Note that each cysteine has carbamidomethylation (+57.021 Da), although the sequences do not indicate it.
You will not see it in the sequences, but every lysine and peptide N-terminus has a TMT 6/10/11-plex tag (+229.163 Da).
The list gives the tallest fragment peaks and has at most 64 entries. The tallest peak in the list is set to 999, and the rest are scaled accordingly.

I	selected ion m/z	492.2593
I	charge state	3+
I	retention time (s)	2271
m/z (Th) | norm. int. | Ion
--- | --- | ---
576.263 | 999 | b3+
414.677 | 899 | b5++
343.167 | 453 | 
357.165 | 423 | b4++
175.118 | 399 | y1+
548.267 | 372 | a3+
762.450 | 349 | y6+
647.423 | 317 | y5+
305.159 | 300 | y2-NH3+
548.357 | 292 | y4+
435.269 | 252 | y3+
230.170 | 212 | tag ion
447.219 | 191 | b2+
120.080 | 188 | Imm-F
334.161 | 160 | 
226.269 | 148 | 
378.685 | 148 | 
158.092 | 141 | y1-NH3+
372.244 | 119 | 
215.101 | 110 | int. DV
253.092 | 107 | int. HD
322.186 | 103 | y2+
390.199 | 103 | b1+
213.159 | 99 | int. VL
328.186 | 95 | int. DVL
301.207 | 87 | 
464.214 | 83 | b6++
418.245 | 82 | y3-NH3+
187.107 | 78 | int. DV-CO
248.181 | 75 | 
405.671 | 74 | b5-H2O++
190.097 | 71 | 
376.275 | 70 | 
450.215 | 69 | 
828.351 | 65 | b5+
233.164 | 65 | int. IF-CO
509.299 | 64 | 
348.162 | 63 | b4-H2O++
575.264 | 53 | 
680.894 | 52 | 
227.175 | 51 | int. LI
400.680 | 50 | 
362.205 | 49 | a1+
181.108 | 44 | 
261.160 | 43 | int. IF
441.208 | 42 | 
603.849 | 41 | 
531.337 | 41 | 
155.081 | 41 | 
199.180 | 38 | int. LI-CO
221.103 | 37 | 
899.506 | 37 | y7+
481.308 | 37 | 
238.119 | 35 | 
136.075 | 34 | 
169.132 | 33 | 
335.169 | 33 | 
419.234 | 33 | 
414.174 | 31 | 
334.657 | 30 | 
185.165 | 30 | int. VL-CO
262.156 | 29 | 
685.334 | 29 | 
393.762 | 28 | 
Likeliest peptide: CGEHDVLIFR
Conf.: 0.99
Molecular formula: C62[13C]4H104N17[15N]O18S
Theoretical neutral mass: 1473.7601 Da
Cleavages seen: 9 of 9
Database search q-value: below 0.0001
Taxon: Homo sapiens
Stretches of unproven order: none

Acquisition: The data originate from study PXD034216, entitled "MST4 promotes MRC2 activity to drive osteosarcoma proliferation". Species: Homo sapiens. Sample details: strain: SaOS-2; material: osteosarcoma cells; tmt mix: MST4 overexpression and empty vector control, three replicates each. Enzyme used for proteolysis: trypsin. The instrument was Orbitrap Fusion, and the fragmentation method was HCD.